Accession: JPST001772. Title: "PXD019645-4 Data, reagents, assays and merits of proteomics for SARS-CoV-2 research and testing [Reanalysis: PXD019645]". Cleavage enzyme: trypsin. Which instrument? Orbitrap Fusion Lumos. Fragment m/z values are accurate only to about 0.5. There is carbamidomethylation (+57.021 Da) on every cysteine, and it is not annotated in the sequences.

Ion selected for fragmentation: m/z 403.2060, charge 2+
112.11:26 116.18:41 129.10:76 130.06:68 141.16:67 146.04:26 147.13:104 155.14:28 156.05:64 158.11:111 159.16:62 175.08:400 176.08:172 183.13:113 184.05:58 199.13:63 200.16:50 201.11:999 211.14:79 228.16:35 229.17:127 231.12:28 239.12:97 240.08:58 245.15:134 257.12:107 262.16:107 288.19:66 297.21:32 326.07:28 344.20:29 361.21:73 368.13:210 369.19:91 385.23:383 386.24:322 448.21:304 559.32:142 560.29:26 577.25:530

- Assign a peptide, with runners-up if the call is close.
  DLESVSR 95%

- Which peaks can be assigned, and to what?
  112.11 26 ?
116.18 41 ?
129.10 76 ?
130.06 68 ?
141.16 67 ?
146.04 26 ?
147.13 104 ?
155.14 28 ?
156.05 64 ?
158.11 111 y1-NH3+
159.16 62 ?
175.08 400 y1+
176.08 172 ?
183.13 113 ?
184.05 58 ?
199.13 63 ?
200.16 50 ?
201.11 999 a2+
211.14 79 b2-H2O+
228.16 35 ?
229.17 127 b2+
231.12 28 ?
239.12 97 ?
240.08 58 ?
245.15 134 y2-NH3+
257.12 107 ?
262.16 107 y2+
288.19 66 ?
297.21 32 ?
326.07 28 ?
344.20 29 y3-NH3+
361.21 73 y3+
368.13 210 ?
369.19 91 ?
385.23 383 ?
386.24 322 ?
448.21 304 y4+
559.32 142 y5-H2O+
560.29 26 ?
577.25 530 y5+

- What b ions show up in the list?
  b2.

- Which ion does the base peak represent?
  The annotation at m/z 201.11 is a2+, which stands for the first 2 residues (DL), charge 1+, minus CO.

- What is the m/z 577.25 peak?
  m/z 577.25 is labelled y5+, which refers to the last 5 residues (ESVSR), charge 1+.

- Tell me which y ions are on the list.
  y1, y2, y3, y4 and y5.